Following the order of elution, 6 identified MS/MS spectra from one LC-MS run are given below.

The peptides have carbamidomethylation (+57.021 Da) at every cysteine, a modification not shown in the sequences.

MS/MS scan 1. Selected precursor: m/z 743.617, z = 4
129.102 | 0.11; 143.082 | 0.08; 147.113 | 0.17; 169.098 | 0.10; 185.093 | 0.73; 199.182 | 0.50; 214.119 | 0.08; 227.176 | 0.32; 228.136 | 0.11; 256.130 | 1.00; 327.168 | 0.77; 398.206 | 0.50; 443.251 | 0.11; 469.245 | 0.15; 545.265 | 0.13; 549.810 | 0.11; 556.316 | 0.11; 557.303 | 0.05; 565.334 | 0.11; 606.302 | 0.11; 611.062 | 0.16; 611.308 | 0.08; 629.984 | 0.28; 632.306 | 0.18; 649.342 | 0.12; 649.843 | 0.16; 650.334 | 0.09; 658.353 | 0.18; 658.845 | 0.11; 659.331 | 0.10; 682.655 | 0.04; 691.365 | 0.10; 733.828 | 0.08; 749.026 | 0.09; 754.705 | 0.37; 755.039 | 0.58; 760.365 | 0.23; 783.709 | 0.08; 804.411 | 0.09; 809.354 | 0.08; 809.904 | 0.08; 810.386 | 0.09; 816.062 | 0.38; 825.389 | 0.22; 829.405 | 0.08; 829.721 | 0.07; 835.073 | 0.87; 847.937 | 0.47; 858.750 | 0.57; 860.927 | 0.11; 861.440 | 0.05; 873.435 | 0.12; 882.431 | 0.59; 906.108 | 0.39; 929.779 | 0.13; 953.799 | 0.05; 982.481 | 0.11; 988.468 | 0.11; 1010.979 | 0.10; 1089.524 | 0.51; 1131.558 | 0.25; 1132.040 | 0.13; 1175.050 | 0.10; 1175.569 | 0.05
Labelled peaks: {"y1": 147.113, "y9++": 549.810, "y12++": 691.365, "y14++": 804.411, "y15++": 847.937, "y18++": 982.481, "y19++": 1010.979, "y22++": 1131.558, "y22+++": 754.705, "y23++": 1175.050, "y23+++": 783.709, "y24+++": 816.062, "y25+++": 835.073, "y26+++": 858.750, "y27+++": 882.431, "y28+++": 906.108, "y29+++": 929.779, "b2": 185.093, "b3": 256.130, "b4": 327.168, "b5": 398.206, "b6": 469.245, "y1-H2O": 129.102, "a3": 228.136, "AA internal": 143.082, "AP internal": 169.098, "AAA internal": 214.119, "y22+++ isotope": 755.039}
Putative IDs: {"(+42.01)-AAAAAAGPSPGSGPGDSPEGPEGEAPERRRK": 0.99}
Theoretical neutral mass: 2970.4180 Da
Share of listed intensity explained: 64%
Source protein: Vacuolar protein sorting-associated protein 51 homolog (VPS51, Q9UID3)
Protein positions: 2-32
Residues whose order the peaks leave open: A1-A2, P10-S12, P14-D16, P18-E19, G20-E22, G23-R30

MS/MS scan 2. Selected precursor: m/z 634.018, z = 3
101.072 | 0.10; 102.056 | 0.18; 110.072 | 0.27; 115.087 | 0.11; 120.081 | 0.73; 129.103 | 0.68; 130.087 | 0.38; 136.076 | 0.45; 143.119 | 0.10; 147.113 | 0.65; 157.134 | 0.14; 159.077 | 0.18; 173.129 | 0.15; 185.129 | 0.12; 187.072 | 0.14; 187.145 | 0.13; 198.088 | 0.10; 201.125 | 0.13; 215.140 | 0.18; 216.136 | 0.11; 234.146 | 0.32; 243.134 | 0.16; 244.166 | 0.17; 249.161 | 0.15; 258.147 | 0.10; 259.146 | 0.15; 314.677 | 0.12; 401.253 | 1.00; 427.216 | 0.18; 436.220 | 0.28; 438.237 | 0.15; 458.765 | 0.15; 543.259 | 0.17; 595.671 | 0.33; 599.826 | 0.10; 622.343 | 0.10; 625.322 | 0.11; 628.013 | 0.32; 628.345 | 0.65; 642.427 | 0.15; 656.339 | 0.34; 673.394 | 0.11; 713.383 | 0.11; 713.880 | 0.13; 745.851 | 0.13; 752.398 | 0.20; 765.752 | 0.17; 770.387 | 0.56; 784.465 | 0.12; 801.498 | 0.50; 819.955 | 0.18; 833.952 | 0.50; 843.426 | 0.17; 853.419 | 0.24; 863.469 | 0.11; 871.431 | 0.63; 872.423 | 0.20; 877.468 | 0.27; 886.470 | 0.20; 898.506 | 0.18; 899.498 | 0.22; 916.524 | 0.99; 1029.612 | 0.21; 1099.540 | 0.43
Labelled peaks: {"y1": 147.113, "y2": 234.146, "y7": 801.498, "y7++": 401.253, "y8": 916.524, "y8++": 458.765, "y9": 1029.612, "y16+++": 595.671, "b2": 187.072, "b5": 543.259, "b6": 656.339, "b7": 770.387, "b8": 871.431, "b8++": 436.220, "b10": 1099.540, "b13++": 713.383, "b15++": 833.952, "b16++": 877.468, "y1-H2O": 129.103, "y1-NH3": 130.087, "y2-H2O": 216.136, "y7-NH3": 784.465, "y8-NH3": 899.498, "b8-H2O": 853.419, "b8-H2O++": 427.216, "a2": 159.077, "parent-H2O+++": 628.013, "parent-NH3+++": 628.345, "AI-CO internal": 157.134, "AI internal": 185.129, "TL-CO internal": 187.145, "TL internal": 215.140, "immonium Q": 101.072, "immonium E": 102.056, "b13++ isotope": 713.880}
Putative IDs: {"DAERAINTLN(+0.98)GLRLQSK": 0.99}
Theoretical neutral mass: 1899.0174 Da
Share of listed intensity explained: 69%
Source protein: ELAV-like protein 1 (ELAVL1, Q15717)
Protein positions: 73-89
Residues whose order the peaks leave open: E3-A5, G11-R13, L14-Q15

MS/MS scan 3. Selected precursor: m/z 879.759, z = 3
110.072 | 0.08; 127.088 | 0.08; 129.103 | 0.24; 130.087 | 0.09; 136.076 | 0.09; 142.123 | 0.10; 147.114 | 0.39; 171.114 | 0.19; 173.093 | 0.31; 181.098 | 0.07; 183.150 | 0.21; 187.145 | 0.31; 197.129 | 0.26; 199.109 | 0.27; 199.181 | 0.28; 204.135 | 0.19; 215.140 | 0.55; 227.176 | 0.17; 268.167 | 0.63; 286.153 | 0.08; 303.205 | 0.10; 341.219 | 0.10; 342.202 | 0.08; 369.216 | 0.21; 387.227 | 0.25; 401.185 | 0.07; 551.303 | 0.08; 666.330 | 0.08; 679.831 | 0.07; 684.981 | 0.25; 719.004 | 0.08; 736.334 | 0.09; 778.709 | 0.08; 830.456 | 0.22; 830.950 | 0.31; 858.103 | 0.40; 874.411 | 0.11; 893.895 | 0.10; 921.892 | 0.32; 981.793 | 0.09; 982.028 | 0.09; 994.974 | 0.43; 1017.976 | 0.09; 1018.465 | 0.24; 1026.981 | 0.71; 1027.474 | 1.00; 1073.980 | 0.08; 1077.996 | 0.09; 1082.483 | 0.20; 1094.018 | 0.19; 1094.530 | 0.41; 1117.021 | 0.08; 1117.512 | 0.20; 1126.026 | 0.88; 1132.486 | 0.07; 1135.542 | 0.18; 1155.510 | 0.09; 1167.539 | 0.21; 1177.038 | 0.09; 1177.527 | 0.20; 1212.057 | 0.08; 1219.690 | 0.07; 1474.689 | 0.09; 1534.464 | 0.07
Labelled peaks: {"y1": 147.114, "y4": 551.303, "y5": 666.330, "y9": 1155.510, "y16++": 921.892, "y18++": 1026.981, "y20++": 1126.026, "y22++": 1212.057, "b2": 215.140, "b4": 387.227, "y1-H2O": 129.103, "y1-NH3": 130.087, "y18-CH4SO++": 994.974, "y18-H2O++": 1017.976, "y18-NH3++": 1018.465, "y20-H2O++": 1117.021, "y20-NH3++": 1117.512, "y21-H2O++": 1167.539, "b2-H2O": 197.129, "b3-H2O": 268.167, "b4-H2O": 369.216, "a2": 187.145, "LG internal": 171.114, "TA internal": 173.093, "TP-H2O internal": 181.098, "TP internal": 199.109, "immonium H": 110.072, "y18++ isotope": 1027.474}
Putative IDs: {"LTATPTPLGGMTGFHMQTEDRTM(+15.99)K": 0.85}
Theoretical neutral mass: 2636.2397 Da
Share of listed intensity explained: 62%
Source protein: Splicing factor 3B subunit 1 (SF3B1, O75533)
Protein positions: 431-454
Residues whose order the peaks leave open: L1-T2, A3-T4, P5-T6, P7-L8, G9-H15, M16-E19, R21-M23

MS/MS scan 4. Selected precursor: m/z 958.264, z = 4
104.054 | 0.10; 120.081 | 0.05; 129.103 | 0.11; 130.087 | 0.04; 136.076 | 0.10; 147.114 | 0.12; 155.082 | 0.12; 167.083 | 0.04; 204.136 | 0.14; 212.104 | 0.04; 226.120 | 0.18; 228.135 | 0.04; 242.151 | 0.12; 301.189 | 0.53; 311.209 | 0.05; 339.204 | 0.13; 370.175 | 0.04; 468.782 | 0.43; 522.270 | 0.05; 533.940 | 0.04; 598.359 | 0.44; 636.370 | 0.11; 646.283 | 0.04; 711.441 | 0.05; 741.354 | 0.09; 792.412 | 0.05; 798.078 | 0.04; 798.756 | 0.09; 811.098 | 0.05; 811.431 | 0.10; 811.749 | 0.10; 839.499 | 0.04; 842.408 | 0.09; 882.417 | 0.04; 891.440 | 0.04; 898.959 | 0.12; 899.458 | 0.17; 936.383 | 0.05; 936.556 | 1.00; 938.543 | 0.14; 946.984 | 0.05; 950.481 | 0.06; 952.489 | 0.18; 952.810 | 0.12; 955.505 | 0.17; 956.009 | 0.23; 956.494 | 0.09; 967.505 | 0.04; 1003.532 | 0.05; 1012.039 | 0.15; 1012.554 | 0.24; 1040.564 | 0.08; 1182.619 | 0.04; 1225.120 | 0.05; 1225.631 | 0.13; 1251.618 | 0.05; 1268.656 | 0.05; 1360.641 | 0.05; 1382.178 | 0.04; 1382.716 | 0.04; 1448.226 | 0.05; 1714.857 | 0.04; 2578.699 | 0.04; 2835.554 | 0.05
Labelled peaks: {"y1": 147.114, "y2": 204.136, "y3": 301.189, "y6": 598.359, "y7": 711.441, "y9": 839.499, "y10": 936.556, "y10++": 468.782, "y14": 1268.656, "b2": 242.151, "b5": 646.283, "b13++": 842.408, "b14++": 898.959, "b15++": 955.505, "b16++": 1012.039, "b17++": 1040.564, "b21++": 1225.120, "y1-H2O": 129.103, "y1-NH3": 130.087, "y21-NH3++": 952.489, "b15-NH3++": 946.984, "b16-NH3++": 1003.532, "GP internal": 155.082, "PN internal": 212.104, "PGA internal": 226.120, "PGAL internal": 339.204, "GPNT internal": 370.175, "immonium M": 104.054, "b14++ isotope": 899.458, "b15++ isotope": 956.009, "b21++ isotope": 1225.631}
Putative IDs: {"LQM(+15.99)EQQQQLQQRQILLGPNTGLSGGMPGALPSLPGK": 0.90}
Theoretical neutral mass: 3828.9979 Da
Share of listed intensity explained: 70%
Source protein: Mitochondrial import receptor subunit TOM22 homolog (TOMM22, Q9NS69)
Protein positions: 106-141
Residues whose order the peaks leave open: L1-Q2, M3-Q5, Q6-Q13, P18-G21, S23-M26, G28-A29, P31-L33

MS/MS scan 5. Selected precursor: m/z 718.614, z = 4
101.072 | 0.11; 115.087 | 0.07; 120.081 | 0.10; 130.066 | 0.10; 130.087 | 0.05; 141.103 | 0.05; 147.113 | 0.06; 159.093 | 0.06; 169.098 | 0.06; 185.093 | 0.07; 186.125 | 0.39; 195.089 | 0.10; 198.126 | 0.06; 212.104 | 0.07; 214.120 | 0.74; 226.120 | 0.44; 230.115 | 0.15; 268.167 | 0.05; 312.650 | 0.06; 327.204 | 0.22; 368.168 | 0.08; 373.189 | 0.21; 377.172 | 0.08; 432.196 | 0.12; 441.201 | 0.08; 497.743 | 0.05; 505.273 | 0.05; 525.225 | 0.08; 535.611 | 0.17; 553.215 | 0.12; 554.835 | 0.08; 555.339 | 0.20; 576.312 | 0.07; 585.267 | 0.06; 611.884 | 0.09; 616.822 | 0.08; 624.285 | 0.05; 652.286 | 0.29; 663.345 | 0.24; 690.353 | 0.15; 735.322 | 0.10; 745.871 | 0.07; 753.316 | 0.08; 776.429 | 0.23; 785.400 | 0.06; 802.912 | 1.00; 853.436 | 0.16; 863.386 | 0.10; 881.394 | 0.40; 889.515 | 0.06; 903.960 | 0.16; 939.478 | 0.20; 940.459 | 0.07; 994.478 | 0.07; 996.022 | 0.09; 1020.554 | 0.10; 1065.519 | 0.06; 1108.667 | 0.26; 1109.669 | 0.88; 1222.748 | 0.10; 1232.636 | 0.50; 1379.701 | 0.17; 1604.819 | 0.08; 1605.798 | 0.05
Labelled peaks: {"y1": 147.113, "y4": 505.273, "y4+++": 169.098, "y5": 576.312, "y6": 663.345, "y7": 776.429, "y8": 889.515, "y9": 1020.554, "y11": 1232.636, "y11++": 616.822, "y12": 1379.701, "y12++": 690.353, "y14": 1604.819, "y14++": 802.912, "y14+++": 535.611, "y15++": 853.436, "y16++": 903.960, "y17++": 939.478, "y18++": 996.022, "b2": 195.089, "b5": 553.215, "b6": 652.286, "b7++": 377.172, "b8": 881.394, "b8++": 441.201, "b9": 994.478, "b9++": 497.743, "b10": 1065.519, "y1-NH3": 130.087, "y13-NH3++": 745.871, "b7-H2O": 735.322, "b7-H2O++": 368.168, "b8-H2O": 863.386, "b8-H2O++": 432.196, "a5": 525.225, "PQ-CO internal": 198.126, "TQ-H2O internal": 212.104, "PQ internal": 226.120, "TQ internal": 230.115, "PQF internal": 373.189, "PQFPD internal": 585.267, "immonium Q": 101.072, "immonium F": 120.081, "immonium W": 159.093}
Putative IDs: {"GHN(+0.98)GWVTQIATTPQFPDMILSASRDK": 0.99}
Theoretical neutral mass: 2870.4021 Da
Share of listed intensity explained: 65%
Source protein: Small ribosomal subunit protein RACK1 (RACK1, P63244)
Protein positions: 13-38
Residues whose order the peaks leave open: G1-H2, N3-W5, P13-Q14, P16-D17, S23-D25

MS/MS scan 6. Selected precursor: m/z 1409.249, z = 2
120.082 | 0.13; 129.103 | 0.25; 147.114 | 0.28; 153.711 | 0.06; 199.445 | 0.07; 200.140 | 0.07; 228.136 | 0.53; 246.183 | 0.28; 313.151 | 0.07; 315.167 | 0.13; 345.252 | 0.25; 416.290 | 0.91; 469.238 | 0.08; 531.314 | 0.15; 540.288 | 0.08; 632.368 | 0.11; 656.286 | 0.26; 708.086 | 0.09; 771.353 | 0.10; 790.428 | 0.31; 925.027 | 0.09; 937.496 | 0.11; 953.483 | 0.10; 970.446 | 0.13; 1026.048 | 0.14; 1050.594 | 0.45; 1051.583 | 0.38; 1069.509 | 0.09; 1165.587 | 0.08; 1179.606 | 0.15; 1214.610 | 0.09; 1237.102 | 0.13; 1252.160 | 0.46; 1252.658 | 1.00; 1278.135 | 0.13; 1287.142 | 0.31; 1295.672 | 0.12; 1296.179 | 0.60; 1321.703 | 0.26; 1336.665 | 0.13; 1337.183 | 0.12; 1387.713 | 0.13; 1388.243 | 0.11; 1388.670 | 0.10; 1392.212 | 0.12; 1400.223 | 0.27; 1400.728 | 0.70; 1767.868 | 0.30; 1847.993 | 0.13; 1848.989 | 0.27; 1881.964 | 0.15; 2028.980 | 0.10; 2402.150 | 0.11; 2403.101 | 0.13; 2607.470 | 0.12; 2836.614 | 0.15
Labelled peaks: {"y1": 147.114, "y2": 246.183, "y3": 345.252, "y4": 416.290, "y5": 531.314, "y6": 632.368, "y8": 790.428, "y9": 937.496, "y10": 1050.594, "y11": 1165.587, "y13": 1321.703, "y18": 1847.993, "y25++": 1252.160, "y26++": 1295.672, "b2": 228.136, "b3": 315.167, "b5": 469.238, "b6": 540.288, "b10": 970.446, "b11": 1069.509, "b18": 1767.868, "b24": 2402.150, "b25++": 1237.102, "y1-H2O": 129.103, "y26-NH3++": 1287.142, "b26-NH3++": 1278.135, "a2": 200.140, "parent-H2O++": 1400.223, "parent-NH3++": 1400.728, "SPGA internal": 313.151, "immonium F": 120.082, "y25++ isotope": 1252.658, "y18 isotope": 1848.989}
Putative IDs: {"NLSPGAVESDVRGITGVDLFGTTDAVVK": 0.99}
Theoretical neutral mass: 2816.4556 Da
Share of listed intensity explained: 71%
Source protein: Coatomer subunit alpha (COPA, P53621)
Protein positions: 171-198
Residues whose order the peaks leave open: N1-L2, P4-G5, V7-D10, R12-T15, G16-V17, G21-T22

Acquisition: This sample is of Homo sapiens origin. Recorded for this sample: method: Q Exactive, LC-MS/MS. The proteins had been digested by trypsin. Note that fragmentation was by HCD.